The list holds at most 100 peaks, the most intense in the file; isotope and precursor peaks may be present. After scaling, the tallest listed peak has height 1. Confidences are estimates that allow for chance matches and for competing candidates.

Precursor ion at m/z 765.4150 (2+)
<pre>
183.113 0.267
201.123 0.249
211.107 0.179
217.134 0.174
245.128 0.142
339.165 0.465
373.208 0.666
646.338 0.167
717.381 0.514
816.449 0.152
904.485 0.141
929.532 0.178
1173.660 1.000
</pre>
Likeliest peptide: EVQPFLVASSVPEK
ID confidence: very likely
Mods: none
Explained intensity: 90%
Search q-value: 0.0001
Residues the ladder does not order: E1-Q3, P4-F5, S9-V11, P12-K14
Peak annotations:
373.208	y3
646.338	y6
717.381	y7
816.449	y8
929.532	y9
1173.660	y11
211.107	b2-H2O
339.165	b3-H2O
201.123	a2
217.134	internal PF-CO
245.128	internal PF

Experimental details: The material is from Microbacterium sp. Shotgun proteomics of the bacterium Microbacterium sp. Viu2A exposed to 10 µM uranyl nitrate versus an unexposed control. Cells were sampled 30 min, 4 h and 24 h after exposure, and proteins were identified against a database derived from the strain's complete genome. Sample details: strain: Viu2A. Proteins were cut into peptides with trypsin. Data were collected on Q Exactive HF.